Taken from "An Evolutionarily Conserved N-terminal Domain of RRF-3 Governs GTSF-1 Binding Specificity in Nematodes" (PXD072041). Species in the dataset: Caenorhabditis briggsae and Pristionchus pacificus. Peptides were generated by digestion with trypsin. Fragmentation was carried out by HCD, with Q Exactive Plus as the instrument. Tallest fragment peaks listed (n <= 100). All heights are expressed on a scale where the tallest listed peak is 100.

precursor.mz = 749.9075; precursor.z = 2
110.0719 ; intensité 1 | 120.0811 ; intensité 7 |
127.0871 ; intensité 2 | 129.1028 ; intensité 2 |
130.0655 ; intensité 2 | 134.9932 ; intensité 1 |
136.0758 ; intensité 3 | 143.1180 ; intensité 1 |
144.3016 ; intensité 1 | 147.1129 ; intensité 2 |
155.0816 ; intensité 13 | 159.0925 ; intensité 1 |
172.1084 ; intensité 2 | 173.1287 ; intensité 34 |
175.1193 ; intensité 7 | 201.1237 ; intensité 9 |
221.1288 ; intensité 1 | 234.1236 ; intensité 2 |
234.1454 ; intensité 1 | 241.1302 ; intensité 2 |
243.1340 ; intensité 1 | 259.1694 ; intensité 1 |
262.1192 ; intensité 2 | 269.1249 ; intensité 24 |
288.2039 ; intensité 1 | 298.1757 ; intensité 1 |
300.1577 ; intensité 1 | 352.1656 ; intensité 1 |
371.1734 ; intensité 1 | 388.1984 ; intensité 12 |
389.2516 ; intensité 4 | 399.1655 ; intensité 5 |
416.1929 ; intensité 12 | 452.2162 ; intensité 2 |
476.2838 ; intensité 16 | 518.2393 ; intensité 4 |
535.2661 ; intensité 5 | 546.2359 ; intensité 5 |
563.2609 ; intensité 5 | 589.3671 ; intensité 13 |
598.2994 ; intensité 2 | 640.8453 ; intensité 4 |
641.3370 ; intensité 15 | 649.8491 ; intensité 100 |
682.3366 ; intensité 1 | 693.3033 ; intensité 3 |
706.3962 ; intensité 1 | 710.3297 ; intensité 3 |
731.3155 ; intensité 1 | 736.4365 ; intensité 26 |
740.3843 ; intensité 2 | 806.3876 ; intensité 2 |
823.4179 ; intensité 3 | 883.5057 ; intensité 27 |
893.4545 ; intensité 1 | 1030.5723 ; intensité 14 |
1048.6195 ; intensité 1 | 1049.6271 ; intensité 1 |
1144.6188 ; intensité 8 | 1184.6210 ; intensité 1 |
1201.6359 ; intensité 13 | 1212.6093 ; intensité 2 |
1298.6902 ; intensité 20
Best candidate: SLPGNFFFISTLR (high)
Explained intensity: 84% | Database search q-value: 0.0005 | Organism: Pristionchus pacificus | Measured neutral mass: 1497.800 Da
What each peak is: y1 175.1193, y2 288.2039, y3 389.2516, y4 476.2838, y5 589.3671, y6 736.4365, y7 883.5057, y8 1030.5723, y9 1144.6188, y10 1201.6359, y11 1298.6902, y11^2 649.8491, y12^2 706.3962, b2 201.1237, b3 298.1757, y10-NH3 1184.6210, y11-H2O^2 640.8453, y11-NH3^2 641.3370, b5-NH3 452.2162, b6-H2O 598.2994, a2 173.1287, internal-PG-CO 127.0871, internal-PG 155.0816, internal-NF-CO 234.1236, internal-NF 262.1192, internal-PGN 269.1249, internal-PGNF 416.1929, internal-PGNFF 563.2609, internal-PGNFFF 710.3297, immonium F 120.0811